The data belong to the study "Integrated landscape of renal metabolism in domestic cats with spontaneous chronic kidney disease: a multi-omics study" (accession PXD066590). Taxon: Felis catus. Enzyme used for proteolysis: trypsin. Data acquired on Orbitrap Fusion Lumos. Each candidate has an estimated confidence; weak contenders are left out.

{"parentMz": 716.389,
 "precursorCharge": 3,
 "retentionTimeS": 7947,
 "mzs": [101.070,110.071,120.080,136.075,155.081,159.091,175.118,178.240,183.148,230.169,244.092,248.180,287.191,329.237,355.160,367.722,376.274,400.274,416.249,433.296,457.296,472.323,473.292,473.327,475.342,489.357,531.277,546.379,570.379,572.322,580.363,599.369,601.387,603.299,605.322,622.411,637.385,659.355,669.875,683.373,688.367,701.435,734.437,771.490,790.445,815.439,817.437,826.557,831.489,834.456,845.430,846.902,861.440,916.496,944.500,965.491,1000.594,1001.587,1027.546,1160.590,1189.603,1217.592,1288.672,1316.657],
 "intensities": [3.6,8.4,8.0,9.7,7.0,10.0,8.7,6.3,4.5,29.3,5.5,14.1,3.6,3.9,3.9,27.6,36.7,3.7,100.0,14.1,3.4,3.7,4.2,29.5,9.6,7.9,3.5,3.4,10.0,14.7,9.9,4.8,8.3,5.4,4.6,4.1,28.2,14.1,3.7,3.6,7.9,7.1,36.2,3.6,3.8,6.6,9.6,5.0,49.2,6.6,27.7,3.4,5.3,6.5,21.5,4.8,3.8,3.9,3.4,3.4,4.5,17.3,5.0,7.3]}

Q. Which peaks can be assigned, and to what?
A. y1 at 376.27, y2 at 433.30, y3 at 580.36, y4 at 637.39, y5 at 734.44, y5++ at 367.72, y6 at 831.49, y6++ at 416.25, b1 at 329.24, b2 at 457.30, b3 at 572.32, b4 at 659.36, b5 at 845.43, b6 at 944.50, b9 at 1217.59, b10 at 1316.66, b7-H2O at 1027.55, a5 at 817.44, a9 at 1189.60, a10 at 1288.67, int. PG at 155.08, int. QD at 244.09, immonium Q at 101.07, immonium F at 120.08, immonium W at 159.09, whole tag at 230.17

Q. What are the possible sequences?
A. [TMT6plex]-VQDSWVTN[Deamidated]GVPPGFGK[TMT6plex] (very high)